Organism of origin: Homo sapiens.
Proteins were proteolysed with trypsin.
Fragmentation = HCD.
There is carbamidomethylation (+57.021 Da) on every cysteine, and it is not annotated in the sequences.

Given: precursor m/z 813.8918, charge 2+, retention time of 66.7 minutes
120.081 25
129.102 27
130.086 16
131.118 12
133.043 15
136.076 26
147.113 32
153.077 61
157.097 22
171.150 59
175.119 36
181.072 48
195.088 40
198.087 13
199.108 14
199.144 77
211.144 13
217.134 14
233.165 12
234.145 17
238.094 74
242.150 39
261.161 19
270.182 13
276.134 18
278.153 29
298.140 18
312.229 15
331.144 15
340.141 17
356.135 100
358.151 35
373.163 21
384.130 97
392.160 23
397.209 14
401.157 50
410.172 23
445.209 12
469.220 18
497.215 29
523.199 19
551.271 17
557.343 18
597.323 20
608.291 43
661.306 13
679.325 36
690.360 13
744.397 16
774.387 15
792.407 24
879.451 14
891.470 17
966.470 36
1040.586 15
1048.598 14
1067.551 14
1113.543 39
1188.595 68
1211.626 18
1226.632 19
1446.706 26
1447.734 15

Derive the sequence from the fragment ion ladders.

The precursor has m/z 813.8918 and charge 2+, which gives a neutral mass of 1625.769 Da.

Beginning at water plus a proton (19.018), read the y ions from the C-terminus:
y1 147.113: +128.095 = K
y2 278.153: +131.040 = M
y4 551.271: +273.118 = possibly C(+57.02) + L/I, or S + W (order not shown)
y5 608.291: +57.020 = G
y6 679.325: +71.034 = A
y7 792.407: +113.082 = L/I
y8 879.451: +87.044 = S
y9 966.470: +87.019 = S
y10 1113.543: +147.073 = F
y11 1226.632: +113.089 = L/I
y13 1446.706: +220.074 = possibly G + Y (order not shown)
Between the last y ion and the whole peptide (MH+): 180.07 = H with the terminal +43.01

The b-ion series, read from the N-terminus, with a start of 1.007 (one proton):
b1 181.072: +180.065 = H with the terminal +43.01
b2 238.094: +57.022 = G
b3 401.157: +163.063 = Y
b5 661.306: +260.149 = possibly F + L/I (order not shown)

So far the sequence reads (+43.01)-HGYLFSSLAG[273.118 Da]MK, with masses in place of the unread parts. L stands for leucine or isoleucine, which have the same mass.

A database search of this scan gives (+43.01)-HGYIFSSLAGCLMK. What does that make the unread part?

273.118: C(+57.02)L, 273.115 by calculation
Whole peptide: calculated 1625.769 Da, measured 1625.769.

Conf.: 99%
Peaks accounted for: {"147.113": "y1", "278.153": "y2", "551.271": "y4", "608.291": "y5", "679.325": "y6", "792.407": "y7", "879.451": "y8", "966.470": "y9", "1113.543": "y10", "1226.632": "y11", "1446.706": "y13", "181.072": "b1", "238.094": "b2", "401.157": "b3", "661.306": "b5", "129.102": "y1-H2O", "130.086": "y1-NH3", "153.077": "a1", "373.163": "a3", "242.150": "LAG internal", "331.144": "GCL internal", "120.081": "imm F", "133.043": "imm C(cam)", "136.076": "imm Y"}